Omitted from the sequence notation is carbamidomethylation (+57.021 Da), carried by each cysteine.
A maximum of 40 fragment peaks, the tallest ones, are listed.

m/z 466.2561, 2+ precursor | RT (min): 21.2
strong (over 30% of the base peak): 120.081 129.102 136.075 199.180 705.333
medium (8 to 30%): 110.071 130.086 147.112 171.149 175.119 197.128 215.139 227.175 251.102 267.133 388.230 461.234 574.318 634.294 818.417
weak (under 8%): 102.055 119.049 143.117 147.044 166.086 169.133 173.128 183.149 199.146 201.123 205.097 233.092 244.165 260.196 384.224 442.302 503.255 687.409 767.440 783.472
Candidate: ILAMDVNR
Confidence: 0.99
Runners-up: none in contention
Chemical formula: C39H70N12O12S
Theoretical neutral mass: 930.4957 Da
Error: +2.1 ppm
Bonds covered: 6 of 7
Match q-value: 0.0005
Source protein: Caffeoyl-CoA O-methyltransferase 1 (CCOAOMT1, O49499)
Protein's organism: Arabidopsis thaliana
Peak identities: 175.119: y1, 199.180: a2, 227.175: b2, 388.230: y3, 503.255: y4, 634.294: y5, 705.333: y6, 818.417: y7

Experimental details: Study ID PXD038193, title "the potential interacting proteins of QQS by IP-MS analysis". Sample from Arabidopsis thaliana. Proteolysis: trypsin. Fragmentation was carried out by HCD, with LTQ as the instrument.